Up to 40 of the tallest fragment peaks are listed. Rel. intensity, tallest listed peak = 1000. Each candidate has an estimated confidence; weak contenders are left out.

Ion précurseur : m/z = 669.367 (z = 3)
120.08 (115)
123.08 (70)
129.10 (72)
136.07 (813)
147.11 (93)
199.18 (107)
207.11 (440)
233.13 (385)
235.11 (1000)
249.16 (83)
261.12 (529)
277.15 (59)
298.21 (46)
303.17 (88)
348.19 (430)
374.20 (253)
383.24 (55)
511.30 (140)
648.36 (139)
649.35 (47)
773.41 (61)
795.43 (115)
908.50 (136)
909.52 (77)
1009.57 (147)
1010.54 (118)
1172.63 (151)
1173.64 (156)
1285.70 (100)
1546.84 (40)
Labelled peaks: {"235.11": "b2", "136.07": "Y immonium", "261.12": "int PY", "207.11": "a2", "348.19": "b3", "233.13": "int PY-28", "374.20": "int LPY", "1173.64": "y10 13C", "1172.63": "y10", "1009.57": "y9", "511.30": "y5", "648.36": "y6", "908.50": "y8", "795.43": "y7", "120.08": "F immonium", "1285.70": "y11", "147.11": "y1", "249.16": "int YL-28", "129.10": "y1-18", "773.41": "y13(2+)", "277.15": "int YL", "383.24": "y3", "298.21": "int ALL"}
Sequence: YALLPYLYTLFHGAHVK
Chance of being right: 99%
Lower-ranked matches: none
Share of listed intensity explained: 91% | Cleavages seen: 12 of 16 | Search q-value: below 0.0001 | Organism: Rattus norvegicus | Neutral mass: 2005.079 Da

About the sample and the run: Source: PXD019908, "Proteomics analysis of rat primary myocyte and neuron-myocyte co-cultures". The sample material stems from Rattus norvegicus. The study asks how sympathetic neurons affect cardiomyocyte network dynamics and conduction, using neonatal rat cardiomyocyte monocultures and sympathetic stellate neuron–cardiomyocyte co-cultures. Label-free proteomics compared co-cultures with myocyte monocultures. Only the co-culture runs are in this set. Peptides were generated by digestion with trypsin. Source instrument: Q Exactive.